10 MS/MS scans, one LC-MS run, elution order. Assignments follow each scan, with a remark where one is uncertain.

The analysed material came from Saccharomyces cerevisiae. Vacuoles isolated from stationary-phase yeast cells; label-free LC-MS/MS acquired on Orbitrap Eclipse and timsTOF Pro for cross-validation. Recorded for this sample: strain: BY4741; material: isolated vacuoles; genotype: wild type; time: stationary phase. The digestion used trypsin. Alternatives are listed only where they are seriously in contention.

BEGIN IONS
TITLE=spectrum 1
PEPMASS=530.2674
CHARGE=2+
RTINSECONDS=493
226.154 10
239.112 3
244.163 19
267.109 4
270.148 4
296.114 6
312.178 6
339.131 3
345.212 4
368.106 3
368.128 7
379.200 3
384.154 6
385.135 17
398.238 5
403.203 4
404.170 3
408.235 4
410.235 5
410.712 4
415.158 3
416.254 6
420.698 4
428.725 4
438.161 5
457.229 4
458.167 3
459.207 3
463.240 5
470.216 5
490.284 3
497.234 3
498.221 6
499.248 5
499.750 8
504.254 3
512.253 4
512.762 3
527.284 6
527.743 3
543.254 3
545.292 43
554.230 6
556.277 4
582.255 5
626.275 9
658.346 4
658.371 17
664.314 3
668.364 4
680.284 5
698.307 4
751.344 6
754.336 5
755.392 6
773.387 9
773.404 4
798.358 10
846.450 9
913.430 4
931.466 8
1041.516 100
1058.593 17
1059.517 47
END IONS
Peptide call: no peptide assigned

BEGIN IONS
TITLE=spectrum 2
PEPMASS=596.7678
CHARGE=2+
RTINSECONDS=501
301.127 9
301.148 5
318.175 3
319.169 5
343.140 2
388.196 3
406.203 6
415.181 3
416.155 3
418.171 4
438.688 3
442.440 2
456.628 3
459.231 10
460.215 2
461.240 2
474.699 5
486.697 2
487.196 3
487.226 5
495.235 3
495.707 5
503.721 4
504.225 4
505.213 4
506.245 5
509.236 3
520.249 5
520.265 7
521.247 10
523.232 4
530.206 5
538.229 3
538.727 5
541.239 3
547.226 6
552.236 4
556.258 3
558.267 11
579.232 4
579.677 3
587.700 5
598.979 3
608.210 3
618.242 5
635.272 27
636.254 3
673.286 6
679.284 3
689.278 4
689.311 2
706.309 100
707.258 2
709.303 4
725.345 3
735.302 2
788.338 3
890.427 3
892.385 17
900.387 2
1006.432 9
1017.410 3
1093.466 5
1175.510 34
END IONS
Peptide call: none found

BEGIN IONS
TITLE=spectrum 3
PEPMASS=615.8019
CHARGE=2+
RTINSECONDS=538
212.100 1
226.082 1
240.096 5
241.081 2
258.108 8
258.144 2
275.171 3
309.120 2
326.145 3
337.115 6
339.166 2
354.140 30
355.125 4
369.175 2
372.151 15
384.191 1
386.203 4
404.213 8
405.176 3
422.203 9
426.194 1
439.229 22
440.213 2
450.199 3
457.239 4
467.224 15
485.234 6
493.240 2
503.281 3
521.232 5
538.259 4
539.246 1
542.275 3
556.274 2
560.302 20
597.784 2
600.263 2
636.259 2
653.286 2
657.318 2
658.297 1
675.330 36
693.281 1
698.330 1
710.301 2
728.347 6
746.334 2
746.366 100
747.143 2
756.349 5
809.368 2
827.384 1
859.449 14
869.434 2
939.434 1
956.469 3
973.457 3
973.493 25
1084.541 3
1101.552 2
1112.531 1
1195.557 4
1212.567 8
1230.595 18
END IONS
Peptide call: unidentified

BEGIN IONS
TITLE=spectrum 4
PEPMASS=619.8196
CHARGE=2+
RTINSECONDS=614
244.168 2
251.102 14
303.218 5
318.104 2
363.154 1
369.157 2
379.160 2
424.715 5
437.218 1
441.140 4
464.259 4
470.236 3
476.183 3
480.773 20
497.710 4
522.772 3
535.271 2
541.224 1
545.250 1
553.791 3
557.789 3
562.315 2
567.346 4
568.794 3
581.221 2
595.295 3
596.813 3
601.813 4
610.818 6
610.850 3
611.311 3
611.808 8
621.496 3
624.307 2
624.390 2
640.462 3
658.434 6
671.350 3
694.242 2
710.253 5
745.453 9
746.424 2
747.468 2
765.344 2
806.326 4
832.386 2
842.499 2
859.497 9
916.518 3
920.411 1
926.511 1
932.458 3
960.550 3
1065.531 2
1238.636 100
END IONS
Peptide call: none found

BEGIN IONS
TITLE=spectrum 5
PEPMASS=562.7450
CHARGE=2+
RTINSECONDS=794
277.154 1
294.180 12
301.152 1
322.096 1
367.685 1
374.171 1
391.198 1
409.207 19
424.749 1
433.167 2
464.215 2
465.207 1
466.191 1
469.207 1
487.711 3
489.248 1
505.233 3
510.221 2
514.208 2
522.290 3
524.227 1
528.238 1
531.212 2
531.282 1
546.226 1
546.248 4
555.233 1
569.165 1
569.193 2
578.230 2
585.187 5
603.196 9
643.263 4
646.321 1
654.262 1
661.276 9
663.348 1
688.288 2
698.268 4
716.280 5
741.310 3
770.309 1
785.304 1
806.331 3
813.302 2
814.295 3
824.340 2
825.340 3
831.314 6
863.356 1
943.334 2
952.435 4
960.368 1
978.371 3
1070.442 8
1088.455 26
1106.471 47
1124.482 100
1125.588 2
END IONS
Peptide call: unidentified

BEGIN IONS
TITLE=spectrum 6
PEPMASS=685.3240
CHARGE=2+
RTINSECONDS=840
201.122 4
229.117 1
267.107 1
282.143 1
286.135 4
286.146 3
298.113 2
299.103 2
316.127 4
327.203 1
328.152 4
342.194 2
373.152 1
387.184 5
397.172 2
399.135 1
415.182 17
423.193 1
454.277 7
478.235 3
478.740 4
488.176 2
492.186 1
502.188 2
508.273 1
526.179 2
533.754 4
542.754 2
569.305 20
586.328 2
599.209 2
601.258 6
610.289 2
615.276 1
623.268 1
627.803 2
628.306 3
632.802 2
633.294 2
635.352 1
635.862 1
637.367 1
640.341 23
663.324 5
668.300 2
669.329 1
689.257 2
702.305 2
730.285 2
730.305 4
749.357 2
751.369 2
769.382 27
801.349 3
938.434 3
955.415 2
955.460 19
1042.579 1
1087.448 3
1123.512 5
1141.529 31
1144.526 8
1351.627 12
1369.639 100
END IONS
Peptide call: unknown

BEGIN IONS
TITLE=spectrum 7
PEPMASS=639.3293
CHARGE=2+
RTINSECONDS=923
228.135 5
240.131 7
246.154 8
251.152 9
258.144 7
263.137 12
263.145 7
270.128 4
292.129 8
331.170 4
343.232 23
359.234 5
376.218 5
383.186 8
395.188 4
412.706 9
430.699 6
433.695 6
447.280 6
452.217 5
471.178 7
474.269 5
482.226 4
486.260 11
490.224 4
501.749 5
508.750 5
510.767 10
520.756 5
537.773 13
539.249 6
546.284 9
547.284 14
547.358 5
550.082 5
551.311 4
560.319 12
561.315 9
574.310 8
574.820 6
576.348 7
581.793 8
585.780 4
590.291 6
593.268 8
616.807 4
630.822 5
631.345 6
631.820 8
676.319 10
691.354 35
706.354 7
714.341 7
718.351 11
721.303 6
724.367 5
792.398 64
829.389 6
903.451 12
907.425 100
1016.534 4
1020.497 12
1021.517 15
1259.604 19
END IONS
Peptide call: unknown

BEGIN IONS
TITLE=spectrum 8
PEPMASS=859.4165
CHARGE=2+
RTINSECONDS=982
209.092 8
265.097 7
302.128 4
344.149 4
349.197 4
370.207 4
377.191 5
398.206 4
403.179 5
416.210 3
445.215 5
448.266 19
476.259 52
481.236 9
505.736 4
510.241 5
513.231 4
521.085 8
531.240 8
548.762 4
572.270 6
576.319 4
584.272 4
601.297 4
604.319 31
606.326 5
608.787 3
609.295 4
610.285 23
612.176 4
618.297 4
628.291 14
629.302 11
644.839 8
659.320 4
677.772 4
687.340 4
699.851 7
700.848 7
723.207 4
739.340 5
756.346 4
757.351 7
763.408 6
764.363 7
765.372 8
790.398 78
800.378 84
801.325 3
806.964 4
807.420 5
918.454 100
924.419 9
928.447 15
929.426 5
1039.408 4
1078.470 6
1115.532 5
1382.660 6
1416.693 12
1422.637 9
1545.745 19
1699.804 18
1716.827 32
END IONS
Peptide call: none found

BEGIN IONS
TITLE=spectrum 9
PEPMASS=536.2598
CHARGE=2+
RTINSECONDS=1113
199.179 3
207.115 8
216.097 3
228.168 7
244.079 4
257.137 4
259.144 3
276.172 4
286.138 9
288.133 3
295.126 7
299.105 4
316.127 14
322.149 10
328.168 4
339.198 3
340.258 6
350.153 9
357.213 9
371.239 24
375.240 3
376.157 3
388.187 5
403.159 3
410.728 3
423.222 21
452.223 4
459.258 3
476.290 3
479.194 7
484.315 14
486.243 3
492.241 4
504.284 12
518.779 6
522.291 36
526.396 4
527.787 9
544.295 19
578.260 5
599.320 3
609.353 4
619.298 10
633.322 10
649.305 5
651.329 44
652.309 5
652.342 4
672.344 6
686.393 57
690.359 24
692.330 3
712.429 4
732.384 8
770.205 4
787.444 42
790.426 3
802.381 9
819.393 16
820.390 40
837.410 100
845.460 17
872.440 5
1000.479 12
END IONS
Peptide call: none found

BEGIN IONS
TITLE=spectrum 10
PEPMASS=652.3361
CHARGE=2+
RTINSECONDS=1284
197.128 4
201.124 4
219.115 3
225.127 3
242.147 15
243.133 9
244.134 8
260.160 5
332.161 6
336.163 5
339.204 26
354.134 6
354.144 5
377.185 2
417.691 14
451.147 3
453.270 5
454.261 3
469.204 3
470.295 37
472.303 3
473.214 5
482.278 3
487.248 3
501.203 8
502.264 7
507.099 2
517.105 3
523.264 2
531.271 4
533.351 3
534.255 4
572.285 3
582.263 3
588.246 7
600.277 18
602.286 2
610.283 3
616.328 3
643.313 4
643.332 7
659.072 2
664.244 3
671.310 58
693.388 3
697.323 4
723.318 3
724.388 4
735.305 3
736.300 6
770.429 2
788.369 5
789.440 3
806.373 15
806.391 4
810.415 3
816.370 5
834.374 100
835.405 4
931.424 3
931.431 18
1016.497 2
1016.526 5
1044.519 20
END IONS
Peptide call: no reliable match